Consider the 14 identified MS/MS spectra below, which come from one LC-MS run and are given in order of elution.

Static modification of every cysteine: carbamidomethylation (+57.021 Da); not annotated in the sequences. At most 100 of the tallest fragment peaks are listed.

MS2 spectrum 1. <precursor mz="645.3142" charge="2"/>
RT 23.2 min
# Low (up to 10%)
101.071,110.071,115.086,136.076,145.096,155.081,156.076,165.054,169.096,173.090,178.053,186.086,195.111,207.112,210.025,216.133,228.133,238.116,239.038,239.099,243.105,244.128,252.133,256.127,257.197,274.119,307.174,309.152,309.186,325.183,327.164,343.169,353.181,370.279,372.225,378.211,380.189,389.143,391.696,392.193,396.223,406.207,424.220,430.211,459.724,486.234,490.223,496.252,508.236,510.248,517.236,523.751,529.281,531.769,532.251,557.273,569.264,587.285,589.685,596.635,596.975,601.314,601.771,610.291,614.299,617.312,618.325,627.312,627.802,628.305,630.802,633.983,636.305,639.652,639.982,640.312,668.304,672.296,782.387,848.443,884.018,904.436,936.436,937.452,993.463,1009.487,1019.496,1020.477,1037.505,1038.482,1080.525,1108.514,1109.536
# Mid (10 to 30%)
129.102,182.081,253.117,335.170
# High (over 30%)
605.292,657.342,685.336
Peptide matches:
  RNTNAGAPPGTAY | 99%
Theoretical neutral mass: 1288.6160 Da | Precursor error: -1.7 ppm | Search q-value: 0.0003 | Protein's organism: Homo sapiens | Measured neutral mass: 1288.614 Da
Ion assignments:
136.076 → imm Y
145.096 → internal TA-CO
155.081 → internal PG
169.096 → internal AP
173.090 → internal TA
182.081 → y1
186.086 → internal NA
195.111 → internal PP
238.116 → internal PGT-H2O
243.105 → internal NAG
252.133 → internal PPG
253.117 → y2
256.127 → internal PGT
327.164 → internal PGTA
343.169 → b7²⁺
353.181 → internal PPGT
391.696 → b8²⁺
424.220 → internal PPGTA
459.724 → b10-H2O²⁺
486.234 → b4
490.223 → y5-H2O
508.236 → y5
510.248 → b11-H2O²⁺
529.281 → a5
557.273 → b5
587.285 → y6-H2O
605.292 → y6
614.299 → b6
636.305 → prec-H2O²⁺
657.342 → a7
668.304 → b7-NH3
685.336 → b7
782.387 → b8
1020.477 → b11-NH3
1037.505 → b11

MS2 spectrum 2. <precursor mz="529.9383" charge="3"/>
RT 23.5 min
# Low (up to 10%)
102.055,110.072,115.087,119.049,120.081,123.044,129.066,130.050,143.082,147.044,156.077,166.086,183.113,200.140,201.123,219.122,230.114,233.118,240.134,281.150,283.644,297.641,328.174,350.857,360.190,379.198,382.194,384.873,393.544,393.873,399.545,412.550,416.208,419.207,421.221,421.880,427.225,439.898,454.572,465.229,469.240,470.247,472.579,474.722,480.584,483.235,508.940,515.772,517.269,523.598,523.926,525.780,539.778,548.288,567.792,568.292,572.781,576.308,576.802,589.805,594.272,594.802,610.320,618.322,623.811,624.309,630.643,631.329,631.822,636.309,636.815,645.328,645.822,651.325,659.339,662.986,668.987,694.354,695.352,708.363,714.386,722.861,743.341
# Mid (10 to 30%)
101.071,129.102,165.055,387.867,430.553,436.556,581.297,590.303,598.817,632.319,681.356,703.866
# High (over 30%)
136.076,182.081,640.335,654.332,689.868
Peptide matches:
  RGNHESRQITQVY | 99%
Theoretical neutral mass: 1586.7914 Da | Precursor error: +1.1 ppm | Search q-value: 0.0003 | Measured neutral mass: 1586.793 Da
Ion assignments:
101.071 → imm Q
102.055 → imm E
110.072 → imm H
136.076 → imm Y
156.077 → b3-NH3²⁺
182.081 → y1
230.114 → internal TQ
233.118 → b4²⁺
281.150 → y2
297.641 → b5²⁺
328.174 → b3
419.207 → b7²⁺
465.229 → b4
474.722 → b8-NH3²⁺
483.235 → b8²⁺
539.778 → b9²⁺
581.297 → b10-H2O²⁺
590.303 → b10²⁺
594.272 → b5
645.328 → b11-H2O²⁺
645.822 → b11-NH3²⁺
654.332 → b11²⁺
695.352 → b12-NH3²⁺
703.866 → b12²⁺

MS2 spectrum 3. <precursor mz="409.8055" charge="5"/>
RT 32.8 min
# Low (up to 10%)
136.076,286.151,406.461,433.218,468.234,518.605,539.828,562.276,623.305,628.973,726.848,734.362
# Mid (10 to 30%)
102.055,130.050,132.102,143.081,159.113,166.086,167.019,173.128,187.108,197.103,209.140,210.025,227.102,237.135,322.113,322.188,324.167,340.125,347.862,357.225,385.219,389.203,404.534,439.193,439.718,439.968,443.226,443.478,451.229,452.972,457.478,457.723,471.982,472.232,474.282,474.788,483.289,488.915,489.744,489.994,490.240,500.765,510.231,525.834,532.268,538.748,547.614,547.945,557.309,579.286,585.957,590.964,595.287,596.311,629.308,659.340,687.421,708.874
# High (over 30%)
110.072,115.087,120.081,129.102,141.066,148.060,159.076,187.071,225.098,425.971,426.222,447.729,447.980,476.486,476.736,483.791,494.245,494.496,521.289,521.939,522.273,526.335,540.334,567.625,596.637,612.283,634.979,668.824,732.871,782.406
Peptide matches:
  AADSHVKICQRAEGAERF | 99%
Theoretical neutral mass: 2043.9909 Da | Precursor error: +0.1 ppm | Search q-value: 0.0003 | Protein's organism: Homo sapiens | Measured neutral mass: 2043.991 Da
Ion assignments:
102.055 → imm E
110.072 → imm H
115.087 → a2
120.081 → imm F
143.081 → b2
166.086 → y1
322.113 → internal DSH-H2O
322.188 → y2
324.167 → internal SHV
340.125 → internal DSH
433.218 → y3-H2O
439.193 → internal DSHV
451.229 → y3
468.234 → y8²⁺
488.915 → y12³⁺
521.939 → y13³⁺
522.273 → y13³⁺ isotope
532.268 → y9²⁺
567.625 → y14³⁺
579.286 → y5
596.637 → y15³⁺
612.283 → y10²⁺
634.979 → y16³⁺
668.824 → y11²⁺
732.871 → y12²⁺
782.406 → y13²⁺

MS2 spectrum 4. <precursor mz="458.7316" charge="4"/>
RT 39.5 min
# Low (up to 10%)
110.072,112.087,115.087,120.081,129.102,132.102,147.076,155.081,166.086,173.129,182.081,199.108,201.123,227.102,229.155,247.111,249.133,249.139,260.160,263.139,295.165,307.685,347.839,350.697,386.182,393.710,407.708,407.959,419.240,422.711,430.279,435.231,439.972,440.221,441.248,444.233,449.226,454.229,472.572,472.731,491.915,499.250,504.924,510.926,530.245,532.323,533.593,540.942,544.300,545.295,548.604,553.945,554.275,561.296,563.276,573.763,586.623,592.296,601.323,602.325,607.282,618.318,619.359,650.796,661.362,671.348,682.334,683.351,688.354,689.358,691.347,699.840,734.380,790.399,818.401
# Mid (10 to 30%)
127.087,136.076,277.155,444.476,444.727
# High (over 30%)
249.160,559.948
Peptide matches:
  GPGTRSAAREDDSIRPF | 99%
Theoretical neutral mass: 1830.8973 Da | Precursor error: +0.0 ppm | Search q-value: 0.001 | Protein's organism: Homo sapiens | Measured neutral mass: 1830.897 Da
Ion assignments:
112.087 → imm R-NH3
120.081 → imm F
127.087 → a2
155.081 → b2
166.086 → y1
263.139 → y2
419.240 → y3
444.476 → y16⁴⁺
444.727 → y16⁴⁺ isotope
454.229 → prec-H2O⁴⁺
532.323 → y4
540.942 → y14³⁺
559.948 → y15³⁺
592.296 → y16³⁺
602.325 → y5-NH3
607.282 → b12²⁺
619.359 → y5
650.796 → b13²⁺
682.334 → y12²⁺
734.380 → y6

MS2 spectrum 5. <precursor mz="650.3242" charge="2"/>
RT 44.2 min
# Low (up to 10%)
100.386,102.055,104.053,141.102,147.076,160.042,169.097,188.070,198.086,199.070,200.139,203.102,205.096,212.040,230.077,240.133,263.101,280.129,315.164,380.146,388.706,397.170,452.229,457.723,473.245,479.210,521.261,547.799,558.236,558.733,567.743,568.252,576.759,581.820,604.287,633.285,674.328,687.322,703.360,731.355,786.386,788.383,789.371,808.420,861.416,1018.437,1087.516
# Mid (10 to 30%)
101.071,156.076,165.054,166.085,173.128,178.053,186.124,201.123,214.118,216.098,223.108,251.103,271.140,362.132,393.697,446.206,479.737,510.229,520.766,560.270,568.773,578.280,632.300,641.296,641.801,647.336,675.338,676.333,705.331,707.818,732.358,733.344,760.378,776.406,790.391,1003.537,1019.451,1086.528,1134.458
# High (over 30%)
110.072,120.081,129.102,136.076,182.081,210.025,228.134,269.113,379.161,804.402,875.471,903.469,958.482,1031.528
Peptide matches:
  TTNRMTVVQSY | 99%
Theoretical neutral mass: 1298.6289 Da | Precursor error: +3.8 ppm | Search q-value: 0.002 | Protein's organism: Homo sapiens | Measured neutral mass: 1298.634 Da
Ion assignments:
101.071 → imm Q
104.053 → imm M
136.076 → imm Y
182.081 → y1
203.102 → b2
251.103 → y2-H2O
269.113 → y2
315.164 → internal VQS
379.161 → y3-H2O
380.146 → y3-NH3
393.697 → b7-H2O²⁺
397.170 → y3
473.245 → b4
479.210 → y4-NH3
578.280 → y5-NH3
604.287 → b5
641.801 → prec-NH3²⁺
687.322 → b6-H2O
705.331 → b6
776.406 → a7
786.386 → b7-H2O
804.402 → b7
875.471 → a8
903.469 → b8
1003.537 → a9
1031.528 → b9

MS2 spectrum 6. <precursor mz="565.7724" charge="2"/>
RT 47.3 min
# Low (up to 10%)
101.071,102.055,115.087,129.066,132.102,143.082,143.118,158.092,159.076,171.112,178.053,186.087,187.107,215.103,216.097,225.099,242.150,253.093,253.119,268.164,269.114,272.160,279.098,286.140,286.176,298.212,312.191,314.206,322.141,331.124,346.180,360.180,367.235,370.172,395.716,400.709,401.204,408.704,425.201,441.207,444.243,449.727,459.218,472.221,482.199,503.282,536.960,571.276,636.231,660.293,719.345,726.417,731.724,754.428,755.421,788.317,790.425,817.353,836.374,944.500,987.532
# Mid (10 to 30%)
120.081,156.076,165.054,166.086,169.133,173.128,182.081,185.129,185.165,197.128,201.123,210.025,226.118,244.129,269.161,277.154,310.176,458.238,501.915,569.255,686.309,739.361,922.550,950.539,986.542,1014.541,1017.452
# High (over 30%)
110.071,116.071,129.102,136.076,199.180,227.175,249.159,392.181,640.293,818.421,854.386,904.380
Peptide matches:
  LYDVAGSDKY | 99%
Theoretical neutral mass: 1129.5292 Da | Precursor error: +1.0 ppm | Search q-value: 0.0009 | Protein's organism: Homo sapiens | Measured neutral mass: 1129.530 Da
Ion assignments:
136.076 → imm Y
182.081 → y1
216.097 → internal AGS
249.159 → a2
277.154 → b2
286.140 → internal DVA
310.176 → y2
331.124 → internal AGSD
392.181 → b3
425.201 → y3
569.255 → y5
640.293 → y6
739.361 → y7
836.374 → y8-H2O
854.386 → y8
1017.452 → y9

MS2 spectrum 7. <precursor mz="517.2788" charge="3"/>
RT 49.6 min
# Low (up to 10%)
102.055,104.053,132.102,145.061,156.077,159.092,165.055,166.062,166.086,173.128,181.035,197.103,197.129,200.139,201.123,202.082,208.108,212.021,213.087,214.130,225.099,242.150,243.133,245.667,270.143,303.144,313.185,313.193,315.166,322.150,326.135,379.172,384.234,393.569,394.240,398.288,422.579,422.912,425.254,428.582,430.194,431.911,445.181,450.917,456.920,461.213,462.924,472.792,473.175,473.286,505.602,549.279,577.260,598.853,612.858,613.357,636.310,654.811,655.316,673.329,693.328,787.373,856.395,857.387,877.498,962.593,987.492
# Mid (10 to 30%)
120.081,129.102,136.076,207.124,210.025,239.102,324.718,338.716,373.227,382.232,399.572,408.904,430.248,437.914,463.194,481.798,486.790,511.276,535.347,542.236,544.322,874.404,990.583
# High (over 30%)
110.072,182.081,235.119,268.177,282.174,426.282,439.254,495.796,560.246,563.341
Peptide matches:
  GRVIHLSNLPHSGY | 99%
Theoretical neutral mass: 1548.8161 Da | Precursor error: -1.0 ppm | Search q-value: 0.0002 | Protein's organism: Homo sapiens | Measured neutral mass: 1548.815 Da
Ion assignments:
110.072 → imm H
136.076 → imm Y
145.061 → internal SG
173.128 → internal LS-CO
182.081 → y1
197.103 → b2-NH3
201.123 → internal LS
202.082 → internal SN
207.124 → internal PH-CO
214.130 → b2
225.099 → internal HS
235.119 → internal PH
239.102 → y2
282.174 → b5²⁺
315.166 → internal LSN
322.150 → internal PHS
326.135 → y3
338.716 → b6²⁺
373.227 → b7-H2O²⁺
379.172 → internal PHSG
382.232 → b7²⁺
398.288 → a4
426.282 → b4
430.248 → b8-H2O²⁺
439.254 → b8²⁺
445.181 → y4-H2O
463.194 → y4
486.790 → b9-H2O²⁺
495.796 → b9²⁺
511.276 → prec-H2O³⁺
535.347 → a5
542.236 → y5-H2O
544.322 → b10²⁺
560.246 → y5
563.341 → b5
655.316 → y6-H2O
673.329 → y6
787.373 → y7
856.395 → y8-H2O
874.404 → y8
877.498 → b8
962.593 → a9
987.492 → y9
990.583 → b9

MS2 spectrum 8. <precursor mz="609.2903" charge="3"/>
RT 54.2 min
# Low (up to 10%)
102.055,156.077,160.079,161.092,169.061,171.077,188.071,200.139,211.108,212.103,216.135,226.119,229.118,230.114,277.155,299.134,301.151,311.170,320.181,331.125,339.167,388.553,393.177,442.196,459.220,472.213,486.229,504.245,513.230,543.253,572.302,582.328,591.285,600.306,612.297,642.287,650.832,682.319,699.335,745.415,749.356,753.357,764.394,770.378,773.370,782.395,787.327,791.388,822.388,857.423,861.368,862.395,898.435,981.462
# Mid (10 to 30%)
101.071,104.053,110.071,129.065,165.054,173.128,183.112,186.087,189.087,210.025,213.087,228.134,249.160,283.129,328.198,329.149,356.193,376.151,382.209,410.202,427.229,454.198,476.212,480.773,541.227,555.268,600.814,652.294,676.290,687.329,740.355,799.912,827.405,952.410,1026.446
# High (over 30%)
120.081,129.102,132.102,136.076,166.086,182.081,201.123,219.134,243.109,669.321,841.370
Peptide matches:
  EVKSENLGQGDKPDYF | 99%
Theoretical neutral mass: 1824.8530 Da | Precursor error: -2.2 ppm | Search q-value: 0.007 | Protein's organism: Homo sapiens | Measured neutral mass: 1824.849 Da
Ion assignments:
101.071 → imm Q
102.055 → a1
120.081 → imm F
136.076 → imm Y
166.086 → y1
201.123 → a2
211.108 → b2-H2O
229.118 → b2
301.151 → internal GDK
329.149 → y2
331.125 → internal SEN
376.151 → internal PDY
459.220 → internal KSEN
476.212 → y8-H2O²⁺
504.245 → internal KPDY
541.227 → y4
555.268 → b5-H2O
652.294 → y5-NH3
669.321 → y5
687.329 → b6
740.355 → b14-H2O²⁺
749.356 → b14²⁺
782.395 → b7-H2O
822.388 → b15-NH3²⁺
841.370 → y7
857.423 → b8
952.410 → y8-NH3
1026.446 → y9
Looks chimeric with: AGNLASGGAAGATSL, charge 2, m/z 609.31; its peaks: b2 129.065, y1 132.102, y2 219.134, b3 243.109, y3 320.181, b4 356.193, b5 427.229, b9 699.335, b10 770.378, y10 791.388, b12 898.435

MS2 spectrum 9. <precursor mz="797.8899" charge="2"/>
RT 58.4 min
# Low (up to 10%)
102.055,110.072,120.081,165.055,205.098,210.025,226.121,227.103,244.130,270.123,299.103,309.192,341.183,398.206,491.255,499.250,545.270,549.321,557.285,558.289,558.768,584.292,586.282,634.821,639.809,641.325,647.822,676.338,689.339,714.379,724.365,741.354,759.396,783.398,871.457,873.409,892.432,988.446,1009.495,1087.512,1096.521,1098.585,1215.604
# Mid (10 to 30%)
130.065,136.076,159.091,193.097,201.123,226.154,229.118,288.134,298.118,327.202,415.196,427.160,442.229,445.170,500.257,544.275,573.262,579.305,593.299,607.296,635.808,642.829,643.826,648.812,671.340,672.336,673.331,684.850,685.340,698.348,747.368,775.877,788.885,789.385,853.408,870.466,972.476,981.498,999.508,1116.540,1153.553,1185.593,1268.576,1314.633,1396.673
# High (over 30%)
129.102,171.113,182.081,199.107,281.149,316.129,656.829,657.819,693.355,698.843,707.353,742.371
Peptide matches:
  TPKDGSGVKEWEVY | 99%
Theoretical neutral mass: 1593.7675 Da | Precursor error: -1.4 ppm | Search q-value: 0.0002 | Protein's organism: Homo sapiens | Measured neutral mass: 1593.765 Da
Ion assignments:
102.055 → imm E
136.076 → imm Y
159.091 → imm W
171.113 → a2
182.081 → y1
199.107 → b2
201.123 → internal EV-CO
226.154 → internal PK
229.118 → internal EV
244.130 → internal KD
281.149 → y2
288.134 → internal EW-CO
298.118 → internal EW-H2O
309.192 → b3-H2O
316.129 → internal EW
327.202 → b3
341.183 → internal PKD
415.196 → internal WEV
427.160 → internal EWE-H2O
442.229 → b4
445.170 → internal EWE
491.255 → b10-H2O²⁺
499.250 → b5
500.257 → b10²⁺
558.289 → a6
573.262 → internal KEWE
584.292 → b11-H2O²⁺
586.282 → b6
593.299 → b11²⁺
648.812 → b12-H2O²⁺
657.819 → b12²⁺
698.348 → b13-H2O²⁺
698.843 → y12²⁺
707.353 → b13²⁺
714.379 → a8
724.365 → b8-H2O
742.371 → b8
747.368 → y13²⁺
788.885 → prec-H2O²⁺
789.385 → prec-H2O²⁺ isotope
853.408 → y6
870.466 → b9
981.498 → b10-H2O
999.508 → b10
1009.495 → y8
1096.521 → y9
1153.553 → y10
1185.593 → b11
1268.576 → y11
1314.633 → b12
1396.673 → y12

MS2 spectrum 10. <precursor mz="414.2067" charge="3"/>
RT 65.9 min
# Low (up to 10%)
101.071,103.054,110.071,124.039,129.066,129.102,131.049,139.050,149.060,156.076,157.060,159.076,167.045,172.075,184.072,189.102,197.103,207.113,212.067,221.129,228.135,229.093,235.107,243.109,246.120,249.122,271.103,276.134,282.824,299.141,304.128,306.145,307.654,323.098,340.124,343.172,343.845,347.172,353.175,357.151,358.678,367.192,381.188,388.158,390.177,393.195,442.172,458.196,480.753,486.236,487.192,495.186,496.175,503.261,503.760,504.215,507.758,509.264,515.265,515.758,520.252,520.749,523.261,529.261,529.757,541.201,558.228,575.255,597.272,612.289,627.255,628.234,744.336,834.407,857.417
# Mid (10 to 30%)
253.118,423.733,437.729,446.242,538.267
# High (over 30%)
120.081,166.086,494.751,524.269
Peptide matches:
  GREDRFLNSF | 99%
Theoretical neutral mass: 1239.5996 Da | Precursor error: -1.1 ppm | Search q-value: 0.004 | Protein's organism: Homo sapiens | Measured neutral mass: 1239.598 Da
Ion assignments:
120.081 → imm F
166.086 → y1
197.103 → b2-NH3
228.135 → internal LN
235.107 → y2-H2O
253.118 → y2
299.141 → b5-NH3²⁺
307.654 → b5²⁺
343.172 → b3
381.188 → b6²⁺
437.729 → b7²⁺
458.196 → b4
486.236 → b8-NH3²⁺
494.751 → b8²⁺
529.261 → b9-H2O²⁺
529.757 → b9-NH3²⁺
538.267 → b9²⁺
597.272 → b5-NH3
744.336 → b6-NH3
857.417 → b7-NH3

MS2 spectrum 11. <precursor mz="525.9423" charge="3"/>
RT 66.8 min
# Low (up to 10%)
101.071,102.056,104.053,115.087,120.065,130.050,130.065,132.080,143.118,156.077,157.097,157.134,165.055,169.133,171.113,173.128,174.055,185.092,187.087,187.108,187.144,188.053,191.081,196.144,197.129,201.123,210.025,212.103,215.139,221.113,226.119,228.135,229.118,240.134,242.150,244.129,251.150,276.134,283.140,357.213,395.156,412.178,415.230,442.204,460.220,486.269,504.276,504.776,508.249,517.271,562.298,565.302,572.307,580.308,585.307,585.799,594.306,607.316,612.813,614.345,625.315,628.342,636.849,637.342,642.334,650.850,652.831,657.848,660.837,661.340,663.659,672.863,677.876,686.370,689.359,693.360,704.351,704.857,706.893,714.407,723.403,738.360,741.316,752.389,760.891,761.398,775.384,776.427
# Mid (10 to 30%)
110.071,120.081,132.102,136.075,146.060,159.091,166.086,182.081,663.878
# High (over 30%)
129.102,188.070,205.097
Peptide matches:
  KEVQKYPNAELAW | 90%
Theoretical neutral mass: 1574.8093 Da | Precursor error: -2.7 ppm | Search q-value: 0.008 | Protein's organism: Homo sapiens | Measured neutral mass: 1574.805 Da
Ion assignments:
101.071 → imm Q
102.056 → imm E
136.075 → imm Y
159.091 → imm W
187.087 → y1-H2O
205.097 → y1
240.134 → b2-H2O
276.134 → y2
357.213 → b3
585.307 → b10-H2O²⁺
585.799 → b10-NH3²⁺
594.306 → b10²⁺
642.334 → b11-NH3²⁺
650.850 → b11²⁺
686.370 → b12²⁺
776.427 → b6

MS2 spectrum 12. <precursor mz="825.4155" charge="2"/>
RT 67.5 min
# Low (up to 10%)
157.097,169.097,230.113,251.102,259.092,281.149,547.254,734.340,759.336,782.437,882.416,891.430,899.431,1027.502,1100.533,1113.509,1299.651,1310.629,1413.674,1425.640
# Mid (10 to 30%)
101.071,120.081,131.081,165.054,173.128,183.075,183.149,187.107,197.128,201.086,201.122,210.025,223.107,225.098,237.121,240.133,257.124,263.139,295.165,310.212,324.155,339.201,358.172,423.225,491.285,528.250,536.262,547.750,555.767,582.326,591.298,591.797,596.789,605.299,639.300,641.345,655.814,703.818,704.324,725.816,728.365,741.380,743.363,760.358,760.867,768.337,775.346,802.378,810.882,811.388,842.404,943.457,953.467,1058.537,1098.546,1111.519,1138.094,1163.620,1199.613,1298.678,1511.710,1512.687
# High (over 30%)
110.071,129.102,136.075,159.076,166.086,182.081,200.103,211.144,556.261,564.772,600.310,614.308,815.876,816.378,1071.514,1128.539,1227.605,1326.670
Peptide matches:
  AENGRLSNTQGVVSAF | 99%
Theoretical neutral mass: 1648.8169 Da | Precursor error: -0.3 ppm | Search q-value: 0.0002 | Protein's organism: Homo sapiens | Measured neutral mass: 1648.816 Da
Ion assignments:
101.071 → imm Q
120.081 → imm F
166.086 → y1
183.075 → b2-H2O
201.086 → b2
237.121 → y2
324.155 → y3
423.225 → y4
528.250 → b5
536.262 → b10²⁺
555.767 → b11-H2O²⁺
556.261 → b11-NH3²⁺
564.772 → b11²⁺
605.299 → b12-H2O²⁺
614.308 → b12²⁺
728.365 → b7
842.404 → b8
943.457 → b9
1071.514 → b10
1111.519 → b11-NH3
1128.539 → b11
1199.613 → a12
1227.605 → b12
1298.678 → a13
1326.670 → b13

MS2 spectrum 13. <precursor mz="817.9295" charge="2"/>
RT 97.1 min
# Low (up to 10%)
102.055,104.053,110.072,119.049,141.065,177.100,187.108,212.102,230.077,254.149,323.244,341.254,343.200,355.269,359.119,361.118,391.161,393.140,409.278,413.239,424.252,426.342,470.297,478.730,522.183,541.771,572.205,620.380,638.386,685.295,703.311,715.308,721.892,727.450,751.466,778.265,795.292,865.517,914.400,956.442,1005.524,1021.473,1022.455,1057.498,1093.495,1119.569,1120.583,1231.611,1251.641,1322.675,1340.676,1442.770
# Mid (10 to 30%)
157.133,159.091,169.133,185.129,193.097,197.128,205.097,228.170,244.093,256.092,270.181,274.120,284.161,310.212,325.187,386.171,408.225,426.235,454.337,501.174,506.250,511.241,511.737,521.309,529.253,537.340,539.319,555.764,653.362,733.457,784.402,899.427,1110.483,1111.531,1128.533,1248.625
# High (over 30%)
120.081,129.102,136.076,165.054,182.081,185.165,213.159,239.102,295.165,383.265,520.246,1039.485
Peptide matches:
  VLPVGATINMDGTALY | 99%
Theoretical neutral mass: 1633.8385 Da | Precursor error: +3.6 ppm | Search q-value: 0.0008 | Measured neutral mass: 1633.844 Da
Ion assignments:
104.053 → imm M
136.076 → imm Y
182.081 → y1
185.165 → a2
213.159 → b2
254.149 → internal PVG
295.165 → y2
310.212 → b3
325.187 → internal PVGA
361.118 → internal NMD
409.278 → b4
426.235 → internal PVGAT
537.340 → b6
539.319 → internal PVGATI
620.380 → b7-H2O
638.386 → b7
733.457 → b8-H2O
751.466 → b8
865.517 → b9
1251.641 → b13-H2O
1322.675 → b14-H2O
1340.676 → b14

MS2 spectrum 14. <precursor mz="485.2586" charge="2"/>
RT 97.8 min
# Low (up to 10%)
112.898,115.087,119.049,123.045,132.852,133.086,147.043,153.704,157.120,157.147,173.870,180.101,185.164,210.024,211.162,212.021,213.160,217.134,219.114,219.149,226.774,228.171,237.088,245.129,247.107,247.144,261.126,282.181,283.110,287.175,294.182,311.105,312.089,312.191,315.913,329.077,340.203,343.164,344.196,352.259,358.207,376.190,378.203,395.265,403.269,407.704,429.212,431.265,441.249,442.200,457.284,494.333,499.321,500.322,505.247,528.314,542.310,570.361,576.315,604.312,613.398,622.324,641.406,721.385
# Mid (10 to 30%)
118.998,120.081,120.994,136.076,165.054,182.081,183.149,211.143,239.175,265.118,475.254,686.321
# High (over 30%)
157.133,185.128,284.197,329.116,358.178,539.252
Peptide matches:
  ALVFPLM[Oxidation]Y | 99%
Theoretical neutral mass: 968.5041 Da | Precursor error: -1.5 ppm | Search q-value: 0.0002 | Protein's organism: Homo sapiens | Measured neutral mass: 968.503 Da
Ion assignments:
120.081 → imm F
136.076 → imm Y
157.133 → a2
182.081 → y1
183.149 → internal PL-CO
185.128 → b2
185.164 → internal LV-CO
211.143 → internal PL
213.160 → internal LV
217.134 → internal FP-CO
219.149 → internal VF-CO
245.129 → internal FP
247.144 → internal VF
261.126 → internal LM[Oxidation]
265.118 → y2-CH4SO
284.197 → b3
311.105 → y2-H2O
329.116 → y2
344.196 → internal VFP
358.178 → internal PLM[Oxidation]
378.203 → y3-CH4SO
403.269 → a4
431.265 → b4
442.200 → y3
475.254 → y4-CH4SO
500.322 → a5
505.247 → internal FPLM[Oxidation]
528.314 → b5
539.252 → y4
622.324 → y5-CH4SO
641.406 → b6
686.321 → y5

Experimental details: This one is from Homo sapiens. Experimental condition: material: prefrontal cortex, sarkosyl-insoluble filament extract; clinical group: FTLD-TDP type C; extract: sarkosyl-insoluble, chymotrypsin digest; fraction: 2. The peptides come from proteins digested with chymotrypsin. Peptides were fragmented with HCD and the spectra were recorded on Q Exactive Plus.